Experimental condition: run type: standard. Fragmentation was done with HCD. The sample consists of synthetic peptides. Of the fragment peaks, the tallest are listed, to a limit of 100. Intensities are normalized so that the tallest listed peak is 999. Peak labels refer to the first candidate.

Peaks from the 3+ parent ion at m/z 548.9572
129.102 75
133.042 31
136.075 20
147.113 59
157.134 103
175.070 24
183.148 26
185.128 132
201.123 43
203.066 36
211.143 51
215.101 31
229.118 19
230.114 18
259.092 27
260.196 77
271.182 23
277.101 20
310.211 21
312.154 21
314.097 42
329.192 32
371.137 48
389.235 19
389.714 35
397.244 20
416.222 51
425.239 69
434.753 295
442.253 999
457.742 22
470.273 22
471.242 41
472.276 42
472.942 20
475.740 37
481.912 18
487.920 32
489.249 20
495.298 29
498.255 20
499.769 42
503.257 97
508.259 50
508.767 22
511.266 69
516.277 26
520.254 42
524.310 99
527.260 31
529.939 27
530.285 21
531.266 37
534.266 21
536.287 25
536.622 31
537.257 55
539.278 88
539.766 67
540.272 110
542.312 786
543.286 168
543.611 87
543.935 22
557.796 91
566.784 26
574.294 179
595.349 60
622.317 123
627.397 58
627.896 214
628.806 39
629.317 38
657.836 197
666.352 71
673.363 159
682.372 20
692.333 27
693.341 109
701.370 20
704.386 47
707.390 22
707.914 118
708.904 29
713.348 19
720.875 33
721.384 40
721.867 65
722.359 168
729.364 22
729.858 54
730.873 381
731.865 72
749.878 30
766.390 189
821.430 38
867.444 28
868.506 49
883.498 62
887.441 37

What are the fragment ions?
[(129.10, "y1-18"), (136.08, "Imm-Y"), (147.11, "y1"), (157.13, "a2"), (185.13, "b2"), (260.20, "y2"), (389.24, "y3"), (389.71, "b7^2"), (471.24, "b8^2"), (489.25, "y8-18^2"), (498.26, "y8^2"), (511.27, "y13^3"), (543.29, "parent-17^3"), (566.78, "y9^2"), (622.32, "y10-17^2"), (657.84, "y11-17^2"), (666.35, "y11^2"), (693.34, "b12^2"), (704.39, "y6"), (721.87, "y12-18^2"), (722.36, "y12-17^2"), (730.87, "y12^2"), (749.88, "b13^2"), (766.39, "y13^2"), (867.44, "y7")]

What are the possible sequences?
LAEAKHQYSIDELK
Confidence: confident